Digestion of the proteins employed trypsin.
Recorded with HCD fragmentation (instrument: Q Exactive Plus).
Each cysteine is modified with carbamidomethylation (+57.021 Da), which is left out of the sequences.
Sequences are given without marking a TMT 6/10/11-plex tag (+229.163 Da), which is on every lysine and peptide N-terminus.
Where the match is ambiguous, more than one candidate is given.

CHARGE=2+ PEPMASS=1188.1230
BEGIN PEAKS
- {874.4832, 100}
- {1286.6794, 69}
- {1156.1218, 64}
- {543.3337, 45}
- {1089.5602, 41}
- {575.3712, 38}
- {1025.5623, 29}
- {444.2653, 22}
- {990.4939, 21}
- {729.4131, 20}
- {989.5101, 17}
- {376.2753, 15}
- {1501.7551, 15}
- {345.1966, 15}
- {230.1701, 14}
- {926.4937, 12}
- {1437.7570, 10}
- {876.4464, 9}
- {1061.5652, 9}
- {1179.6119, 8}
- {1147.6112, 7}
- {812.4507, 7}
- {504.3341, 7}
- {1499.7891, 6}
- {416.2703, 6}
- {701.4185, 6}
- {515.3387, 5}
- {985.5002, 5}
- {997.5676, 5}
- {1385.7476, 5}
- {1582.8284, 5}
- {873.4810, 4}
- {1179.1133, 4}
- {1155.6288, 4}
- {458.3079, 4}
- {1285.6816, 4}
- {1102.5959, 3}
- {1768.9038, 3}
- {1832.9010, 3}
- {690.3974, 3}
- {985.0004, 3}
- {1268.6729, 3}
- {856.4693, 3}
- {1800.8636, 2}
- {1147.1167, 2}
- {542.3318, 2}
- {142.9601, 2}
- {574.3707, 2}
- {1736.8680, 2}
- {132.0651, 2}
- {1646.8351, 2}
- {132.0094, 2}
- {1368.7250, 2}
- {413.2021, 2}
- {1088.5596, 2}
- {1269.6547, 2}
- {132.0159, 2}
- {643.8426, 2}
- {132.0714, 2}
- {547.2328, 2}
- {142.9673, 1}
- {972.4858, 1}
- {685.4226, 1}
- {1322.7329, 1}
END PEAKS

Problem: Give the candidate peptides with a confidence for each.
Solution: DVVWM[Oxidation]NVPSIDPSDAQK, 99%

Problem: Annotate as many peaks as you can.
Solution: 376.2753 = y1, 504.3341 = y2, 575.3712 = y3, 690.3974 = y4, 874.4832 = y6, 989.5101 = y7, 1102.5959 = y8, 1286.6794 = y10, 643.8426 = y10++, 1385.7476 = y11, 1499.7891 = y12, 1646.8351 = y13, 1832.9010 = y14, 345.1966 = b1, 444.2653 = b2, 543.3337 = b3, 729.4131 = b4, 876.4464 = b5, 990.4939 = b6, 1089.5602 = b7, 1501.7551 = b11, 1800.8636 = b14, 856.4693 = y6-H2O, 1268.6729 = y10-H2O, 1269.6547 = y10-NH3, 1582.8284 = y13-CH4SO, 1768.9038 = y14-CH4SO, 812.4507 = b5-CH4SO, 926.4937 = b6-CH4SO, 972.4858 = b6-H2O, 1025.5623 = b7-CH4SO, 1322.7329 = b10-CH4SO, 1368.7250 = b10-H2O, 1437.7570 = b11-CH4SO, 1736.8680 = b14-CH4SO, 416.2703 = a2, 515.3387 = a3, 701.4185 = a4, 1061.5652 = a7, 1156.1218 = p-CH4SO++, 1179.1133 = p-H2O++, 1179.6119 = p-NH3++, 413.2021 = internal PSID, 547.2328 = internal VWM[Oxidation]N, 230.1701 = cleaved tag

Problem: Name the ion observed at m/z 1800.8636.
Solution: Peak at m/z 1800.8636, assigned b14: the first 14 residues (DVVWMNVPSIDPSD), charge 1+.

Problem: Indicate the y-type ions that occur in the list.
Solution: y1, y2, y3, y4, y6, y7, y8, y10, y11, y12, y13 and y14.

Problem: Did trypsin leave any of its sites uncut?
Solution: None present.